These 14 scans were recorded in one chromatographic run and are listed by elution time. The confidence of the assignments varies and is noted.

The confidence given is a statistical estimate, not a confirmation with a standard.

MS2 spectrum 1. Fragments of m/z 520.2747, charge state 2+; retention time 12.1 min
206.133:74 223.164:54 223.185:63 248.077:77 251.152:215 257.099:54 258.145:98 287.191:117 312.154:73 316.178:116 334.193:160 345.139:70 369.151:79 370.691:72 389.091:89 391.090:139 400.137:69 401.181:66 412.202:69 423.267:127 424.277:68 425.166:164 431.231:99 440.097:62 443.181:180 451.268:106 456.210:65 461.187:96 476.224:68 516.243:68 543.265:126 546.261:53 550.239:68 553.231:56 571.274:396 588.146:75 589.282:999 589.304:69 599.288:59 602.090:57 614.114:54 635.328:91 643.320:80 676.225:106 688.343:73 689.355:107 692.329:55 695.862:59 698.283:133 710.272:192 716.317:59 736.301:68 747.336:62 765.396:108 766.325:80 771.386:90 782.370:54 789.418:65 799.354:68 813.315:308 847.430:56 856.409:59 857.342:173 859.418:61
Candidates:
  HLTVPESEK	90%
Interpreted peaks: 589.282 -> y5; 688.343 -> y6; 251.152 -> b2; 451.268 -> b4; 258.145 -> y2-H2O; 571.274 -> y5-H2O; 771.386 -> y7-H2O; 334.193 -> b3-H2O; 443.181 -> PESE internal

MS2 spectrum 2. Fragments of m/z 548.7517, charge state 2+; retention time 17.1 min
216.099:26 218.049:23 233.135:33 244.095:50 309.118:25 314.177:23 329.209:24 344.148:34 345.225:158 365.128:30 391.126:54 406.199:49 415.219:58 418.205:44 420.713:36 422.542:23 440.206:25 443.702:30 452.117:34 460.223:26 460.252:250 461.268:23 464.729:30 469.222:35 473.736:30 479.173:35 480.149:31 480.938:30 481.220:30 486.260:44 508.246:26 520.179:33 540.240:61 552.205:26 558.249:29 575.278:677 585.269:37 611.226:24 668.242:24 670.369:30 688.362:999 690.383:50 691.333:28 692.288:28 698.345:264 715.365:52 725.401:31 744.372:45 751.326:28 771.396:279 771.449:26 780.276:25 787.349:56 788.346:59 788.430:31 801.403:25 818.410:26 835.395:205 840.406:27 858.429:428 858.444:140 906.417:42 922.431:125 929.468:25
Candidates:
  SSSM[Oxidation]LDDVAR	99%
Interpreted peaks: 345.225 -> y3; 460.252 -> y4; 575.278 -> y5; 688.362 -> y6; 835.395 -> y7; 418.205 -> y7^2+; 922.431 -> y8; 558.249 -> y5-NH3; 771.396 -> y7-CH4SO; 858.429 -> y8-CH4SO; 244.095 -> b3-H2O; 391.126 -> b4-H2O; 787.349 -> b8-CH4SO; 540.240 -> parent-NH3^2+; 344.148 -> LDD internal

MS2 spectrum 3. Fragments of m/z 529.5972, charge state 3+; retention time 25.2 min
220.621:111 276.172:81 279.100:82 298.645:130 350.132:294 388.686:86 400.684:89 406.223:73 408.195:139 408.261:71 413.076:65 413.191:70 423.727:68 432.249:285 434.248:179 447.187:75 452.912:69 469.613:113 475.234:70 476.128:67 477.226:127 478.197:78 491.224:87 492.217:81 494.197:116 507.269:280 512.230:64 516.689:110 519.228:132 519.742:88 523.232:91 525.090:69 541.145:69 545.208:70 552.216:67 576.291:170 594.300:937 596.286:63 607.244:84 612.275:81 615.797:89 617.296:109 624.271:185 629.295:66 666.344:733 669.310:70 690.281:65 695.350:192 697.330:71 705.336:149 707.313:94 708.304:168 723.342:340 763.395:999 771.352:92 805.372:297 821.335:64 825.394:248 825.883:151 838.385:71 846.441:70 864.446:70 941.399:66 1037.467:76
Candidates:
  VNVHGSETPAYDAVK	90%
Interpreted peaks: 432.249 -> y4; 666.344 -> y6; 763.395 -> y7; 864.446 -> y8; 507.269 -> b5; 594.300 -> b6; 723.342 -> b7; 846.441 -> y8-H2O; 423.727 -> y8-H2O^2+; 629.295 -> y12-NH3^2+; 576.291 -> b6-H2O; 705.336 -> b7-H2O; 695.350 -> a7; 279.100 -> YD internal; 350.132 -> AYD internal; 447.187 -> PAYD internal; 617.296 -> PAYDAV internal

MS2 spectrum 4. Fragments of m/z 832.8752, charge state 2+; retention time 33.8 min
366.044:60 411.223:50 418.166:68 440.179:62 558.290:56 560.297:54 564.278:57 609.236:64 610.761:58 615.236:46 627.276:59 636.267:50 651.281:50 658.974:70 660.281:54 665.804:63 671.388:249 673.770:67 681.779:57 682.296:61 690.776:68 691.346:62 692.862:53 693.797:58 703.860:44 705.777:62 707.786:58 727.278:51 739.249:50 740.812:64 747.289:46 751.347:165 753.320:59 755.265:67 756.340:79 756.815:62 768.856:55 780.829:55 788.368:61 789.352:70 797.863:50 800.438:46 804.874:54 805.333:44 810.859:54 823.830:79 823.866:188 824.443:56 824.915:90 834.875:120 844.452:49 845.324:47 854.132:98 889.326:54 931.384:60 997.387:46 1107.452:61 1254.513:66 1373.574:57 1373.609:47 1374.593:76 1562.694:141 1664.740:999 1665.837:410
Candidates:
  YKDNDDDQLFYTK	99%
Interpreted peaks: 411.223 -> y3; 558.290 -> y4; 671.388 -> y5; 1373.574 -> y11; 751.347 -> y12^2+; 636.267 -> b5; 1107.452 -> b9; 1254.513 -> b10; 823.866 -> parent-H2O^2+; 1664.740 -> parent

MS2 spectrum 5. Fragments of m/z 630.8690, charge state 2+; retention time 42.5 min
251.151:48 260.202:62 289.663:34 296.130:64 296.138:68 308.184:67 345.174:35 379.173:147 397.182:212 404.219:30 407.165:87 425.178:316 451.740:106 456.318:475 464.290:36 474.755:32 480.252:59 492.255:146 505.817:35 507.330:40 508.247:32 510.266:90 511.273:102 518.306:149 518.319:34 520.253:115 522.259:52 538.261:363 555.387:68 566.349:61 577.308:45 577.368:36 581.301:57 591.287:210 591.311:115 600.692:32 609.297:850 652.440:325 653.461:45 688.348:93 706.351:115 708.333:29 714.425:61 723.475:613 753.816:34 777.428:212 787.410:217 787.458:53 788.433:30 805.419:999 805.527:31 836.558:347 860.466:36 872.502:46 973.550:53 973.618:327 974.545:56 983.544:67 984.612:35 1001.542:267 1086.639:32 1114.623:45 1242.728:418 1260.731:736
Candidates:
  ESAHLAPVPVLK	99%
Interpreted peaks: 456.318 -> y4; 555.387 -> y5; 652.440 -> y6; 723.475 -> y7; 836.558 -> y8; 973.618 -> y9; 566.349 -> y11^2+; 425.178 -> b4; 538.261 -> b5; 609.297 -> b6; 706.351 -> b7; 805.419 -> b8; 451.740 -> b9^2+; 1001.542 -> b10; 1114.623 -> b11; 407.165 -> b4-H2O; 520.253 -> b5-H2O; 591.287 -> b6-H2O; 688.348 -> b7-H2O; 787.410 -> b8-H2O; 397.182 -> a4; 510.266 -> a5; 581.301 -> a6; 777.428 -> a8; 973.550 -> a10; 1260.731 -> parent; 251.151 -> HL internal; 974.545 -> a10 M+1

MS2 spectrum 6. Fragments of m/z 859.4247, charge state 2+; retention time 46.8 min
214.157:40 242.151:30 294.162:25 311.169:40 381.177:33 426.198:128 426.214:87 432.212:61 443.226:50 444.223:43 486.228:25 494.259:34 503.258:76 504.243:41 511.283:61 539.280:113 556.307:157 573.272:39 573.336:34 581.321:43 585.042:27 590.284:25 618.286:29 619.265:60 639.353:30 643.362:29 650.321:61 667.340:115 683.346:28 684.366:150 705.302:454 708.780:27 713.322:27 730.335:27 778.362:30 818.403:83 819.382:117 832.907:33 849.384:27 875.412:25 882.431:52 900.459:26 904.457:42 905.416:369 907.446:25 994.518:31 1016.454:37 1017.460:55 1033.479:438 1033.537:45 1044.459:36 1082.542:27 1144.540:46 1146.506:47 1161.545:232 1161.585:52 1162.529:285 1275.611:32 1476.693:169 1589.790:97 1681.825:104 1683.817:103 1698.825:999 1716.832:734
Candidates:
  QISNLQQSISDAEQR as its M+1 isotope	90%
Interpreted peaks: 432.212 -> y3; 503.258 -> y4; 618.286 -> y5; 818.403 -> y7; 905.416 -> y8; 1033.479 -> y9; 1161.545 -> y10; 242.151 -> b2; 443.226 -> b4; 556.307 -> b5; 684.366 -> b6; 486.228 -> y4-NH3; 444.223 -> y8-H2O^2+; 1016.454 -> y9-NH3; 1144.540 -> y10-NH3; 311.169 -> b3-H2O; 426.198 -> b4-NH3; 539.280 -> b5-NH3; 667.340 -> b6-NH3; 882.431 -> b8-NH3; 994.518 -> b9-H2O; 1082.542 -> b10-NH3; 214.157 -> a2; 1017.460 -> y9-NH3 M+1

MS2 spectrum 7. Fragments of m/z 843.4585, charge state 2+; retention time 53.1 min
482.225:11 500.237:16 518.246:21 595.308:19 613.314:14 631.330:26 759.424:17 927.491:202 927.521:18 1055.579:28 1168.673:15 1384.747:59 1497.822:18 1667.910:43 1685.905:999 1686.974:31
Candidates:
  TSISELKPQVEDLAR	90%
Interpreted peaks: 927.491 -> y8; 1055.579 -> y9; 1168.673 -> y10; 1384.747 -> y12; 1497.822 -> y13; 518.246 -> b5; 631.330 -> b6; 759.424 -> b7; 500.237 -> b5-H2O; 613.314 -> b6-H2O; 1685.905 -> parent

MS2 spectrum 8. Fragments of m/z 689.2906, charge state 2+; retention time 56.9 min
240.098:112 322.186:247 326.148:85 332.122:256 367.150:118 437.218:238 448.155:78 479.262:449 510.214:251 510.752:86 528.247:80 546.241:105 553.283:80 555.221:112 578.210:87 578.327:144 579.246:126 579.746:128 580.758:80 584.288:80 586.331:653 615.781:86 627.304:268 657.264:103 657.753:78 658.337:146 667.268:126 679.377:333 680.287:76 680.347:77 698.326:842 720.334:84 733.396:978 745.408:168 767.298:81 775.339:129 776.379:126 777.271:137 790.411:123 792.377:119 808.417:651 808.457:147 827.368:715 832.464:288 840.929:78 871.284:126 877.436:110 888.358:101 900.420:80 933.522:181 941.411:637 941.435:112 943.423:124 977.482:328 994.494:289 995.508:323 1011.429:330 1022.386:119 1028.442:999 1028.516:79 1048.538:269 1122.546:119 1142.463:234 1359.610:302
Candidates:
  DSFSNENFDFR	99%
Interpreted peaks: 322.186 -> y2; 437.218 -> y3; 584.288 -> y4; 698.326 -> y5; 827.368 -> y6; 941.411 -> y7; 1028.442 -> y8; 579.746 -> y9-NH3^2+; 332.122 -> b3-H2O; 777.271 -> b7-NH3; 680.287 -> parent-H2O^2+
Further peaks fit a co-eluting peptide: ETVDTVFPSNIR/2 at m/z 689.35, with 546.241 -> b5; 586.331 -> y5; 733.396 -> y6; 792.377 -> b7; 832.464 -> y7; 1048.538 -> y9

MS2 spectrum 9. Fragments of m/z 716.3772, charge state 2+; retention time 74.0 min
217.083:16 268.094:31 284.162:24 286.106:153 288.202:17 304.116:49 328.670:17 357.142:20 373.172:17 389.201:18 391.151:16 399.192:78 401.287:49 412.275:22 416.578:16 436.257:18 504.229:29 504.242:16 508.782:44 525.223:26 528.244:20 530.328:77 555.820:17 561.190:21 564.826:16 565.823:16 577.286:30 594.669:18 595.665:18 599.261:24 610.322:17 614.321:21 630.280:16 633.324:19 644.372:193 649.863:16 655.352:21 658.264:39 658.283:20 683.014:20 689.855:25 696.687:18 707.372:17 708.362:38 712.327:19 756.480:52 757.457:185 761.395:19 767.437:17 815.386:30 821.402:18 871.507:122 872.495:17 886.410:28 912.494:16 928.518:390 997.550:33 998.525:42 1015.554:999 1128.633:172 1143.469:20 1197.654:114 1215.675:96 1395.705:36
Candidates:
  DTSLSGNLNELLR	99%
Interpreted peaks: 288.202 -> y2; 401.287 -> y3; 530.328 -> y4; 644.372 -> y5; 757.457 -> y6; 871.507 -> y7; 436.257 -> y7^2+; 928.518 -> y8; 1015.554 -> y9; 1128.633 -> y10; 564.826 -> y10^2+; 1215.675 -> y11; 217.083 -> b2; 304.116 -> b3; 504.229 -> b5; 997.550 -> y9-H2O; 998.525 -> y9-NH3; 555.820 -> y10-H2O^2+; 1197.654 -> y11-H2O; 649.863 -> y12-H2O^2+; 286.106 -> b3-H2O; 399.192 -> b4-H2O; 658.264 -> b7-NH3; 707.372 -> parent-H2O^2+; 389.201 -> TSLS internal

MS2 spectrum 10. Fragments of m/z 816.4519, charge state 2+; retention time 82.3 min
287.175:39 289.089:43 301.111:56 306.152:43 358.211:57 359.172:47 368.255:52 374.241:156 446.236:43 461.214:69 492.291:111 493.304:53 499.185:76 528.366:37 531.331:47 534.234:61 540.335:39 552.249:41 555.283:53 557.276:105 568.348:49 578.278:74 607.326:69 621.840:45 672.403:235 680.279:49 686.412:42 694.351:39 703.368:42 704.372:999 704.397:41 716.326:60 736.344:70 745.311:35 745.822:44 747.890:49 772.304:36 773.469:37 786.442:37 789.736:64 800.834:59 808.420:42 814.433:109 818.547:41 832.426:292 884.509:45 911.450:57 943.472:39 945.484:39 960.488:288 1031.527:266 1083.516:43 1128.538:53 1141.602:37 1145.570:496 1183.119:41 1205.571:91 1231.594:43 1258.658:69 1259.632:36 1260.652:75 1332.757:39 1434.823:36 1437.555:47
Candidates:
  FLILNAQQPDGLFR	99%
Interpreted peaks: 492.291 -> y4; 607.326 -> y5; 704.372 -> y6; 832.426 -> y7; 960.488 -> y8; 1031.527 -> y9; 1145.570 -> y10; 1258.658 -> y11; 374.241 -> b3; 672.403 -> b6; 814.433 -> y7-H2O; 943.472 -> y8-NH3; 1128.538 -> y10-NH3

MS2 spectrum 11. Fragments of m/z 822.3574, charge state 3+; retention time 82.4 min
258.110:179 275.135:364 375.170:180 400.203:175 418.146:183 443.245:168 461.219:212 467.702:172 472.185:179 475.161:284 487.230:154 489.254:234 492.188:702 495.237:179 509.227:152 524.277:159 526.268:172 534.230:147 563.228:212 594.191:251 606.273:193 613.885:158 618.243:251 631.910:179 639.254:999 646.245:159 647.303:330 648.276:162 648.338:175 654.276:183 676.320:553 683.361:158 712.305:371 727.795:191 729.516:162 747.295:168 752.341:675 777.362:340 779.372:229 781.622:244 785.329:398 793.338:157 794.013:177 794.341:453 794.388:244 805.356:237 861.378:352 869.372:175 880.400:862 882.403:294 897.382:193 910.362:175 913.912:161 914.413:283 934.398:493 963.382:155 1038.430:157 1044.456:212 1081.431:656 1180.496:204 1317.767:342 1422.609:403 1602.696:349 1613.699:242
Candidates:
  ITC[Carbamidomethyl]LGMEEM[Oxidation]VNQYQLFGC[Carbamidomethyl]QQ	99%
Interpreted peaks: 275.135 -> y2; 492.188 -> y4; 639.254 -> y5; 752.341 -> y6; 880.400 -> y7; 375.170 -> b3; 676.320 -> b6; 805.356 -> b7; 934.398 -> b8; 1081.431 -> b9; 1180.496 -> b10; 1422.609 -> b12; 258.110 -> y2-NH3; 475.161 -> y4-NH3; 777.362 -> a7; 534.230 -> NQYQ internal

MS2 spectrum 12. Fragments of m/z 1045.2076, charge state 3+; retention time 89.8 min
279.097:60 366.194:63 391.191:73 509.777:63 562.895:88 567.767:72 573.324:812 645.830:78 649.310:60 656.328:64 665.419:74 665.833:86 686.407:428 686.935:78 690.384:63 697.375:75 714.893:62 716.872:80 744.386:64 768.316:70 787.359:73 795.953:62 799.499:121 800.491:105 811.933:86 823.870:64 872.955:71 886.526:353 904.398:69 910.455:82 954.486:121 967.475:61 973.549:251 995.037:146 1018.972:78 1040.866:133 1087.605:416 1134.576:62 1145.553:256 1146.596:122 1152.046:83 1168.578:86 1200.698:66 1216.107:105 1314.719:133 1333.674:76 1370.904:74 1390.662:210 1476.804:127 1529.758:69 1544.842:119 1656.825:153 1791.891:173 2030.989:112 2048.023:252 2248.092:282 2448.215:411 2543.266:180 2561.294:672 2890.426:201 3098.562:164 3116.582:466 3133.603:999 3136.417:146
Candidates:
  LKIPEC[Carbamidomethyl]FEQPSVLDYNLNSSLLPSEIK	90%
Interpreted peaks: 573.324 -> y5; 686.407 -> y6; 799.499 -> y7; 886.526 -> y8; 973.549 -> y9; 1087.605 -> y10; 1200.698 -> y11; 1314.719 -> y12; 995.037 -> y18^2+; 1145.553 -> b9; 1656.825 -> b14; 910.455 -> b15^2+; 967.475 -> b16^2+; 2248.092 -> b19; 2448.215 -> b21; 2561.294 -> b22; 656.328 -> b11-H2O^2+; 1216.107 -> b21-NH3^2+; 2543.266 -> b22-H2O; 3133.603 -> parent; 279.097 -> DY internal

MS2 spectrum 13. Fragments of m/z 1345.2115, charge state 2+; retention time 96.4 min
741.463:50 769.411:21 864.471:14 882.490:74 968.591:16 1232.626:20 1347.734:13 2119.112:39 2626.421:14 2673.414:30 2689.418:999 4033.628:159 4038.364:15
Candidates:
  LISQEPTLPSDFM[Oxidation]FVINPVTGVIR	60%
Interpreted peaks: 741.463 -> y7; 968.591 -> y9; 2119.112 -> y19; 769.411 -> b7; 882.490 -> b8; 2689.418 -> parent

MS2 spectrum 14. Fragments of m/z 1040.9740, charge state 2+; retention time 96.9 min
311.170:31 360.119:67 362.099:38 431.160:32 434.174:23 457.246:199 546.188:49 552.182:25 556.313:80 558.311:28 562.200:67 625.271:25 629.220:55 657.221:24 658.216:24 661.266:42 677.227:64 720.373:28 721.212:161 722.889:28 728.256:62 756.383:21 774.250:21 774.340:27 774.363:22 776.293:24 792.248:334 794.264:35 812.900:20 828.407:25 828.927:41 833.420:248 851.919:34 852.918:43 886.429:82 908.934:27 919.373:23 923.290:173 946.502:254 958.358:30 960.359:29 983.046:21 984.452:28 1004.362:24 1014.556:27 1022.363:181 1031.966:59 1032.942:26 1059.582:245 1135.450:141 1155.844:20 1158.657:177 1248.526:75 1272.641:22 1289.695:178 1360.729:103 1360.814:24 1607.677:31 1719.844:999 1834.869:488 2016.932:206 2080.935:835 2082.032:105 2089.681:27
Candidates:
  DMDPDM[Oxidation]AMVLINYVYFK	99%
Interpreted peaks: 457.246 -> y3; 556.313 -> y4; 833.420 -> y6; 946.502 -> y7; 1059.582 -> y8; 1158.657 -> y9; 1289.695 -> y10; 1360.729 -> y11; 1719.844 -> y14; 1834.869 -> y15; 362.099 -> b3; 721.212 -> b6; 792.248 -> b7; 923.290 -> b8; 1022.363 -> b9; 1135.450 -> b10; 1248.526 -> b11; 851.919 -> y14-NH3^2+; 908.934 -> y15-H2O^2+; 657.221 -> b6-CH4SO; 728.256 -> b7-CH4SO; 774.250 -> b7-H2O; 958.358 -> b9-CH4SO; 1004.362 -> b9-H2O; 1607.677 -> b14-NH3; 1031.966 -> parent-H2O^2+; 2080.935 -> parent; 360.119 -> PDM[Oxidation] internal; 431.160 -> PDM[Oxidation]A internal; 562.200 -> PDM[Oxidation]AM internal; 661.266 -> PDM[Oxidation]AMV internal

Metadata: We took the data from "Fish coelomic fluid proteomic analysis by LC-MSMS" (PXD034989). Proteins were digested with trypsin. Instrument used: timsTOF Pro.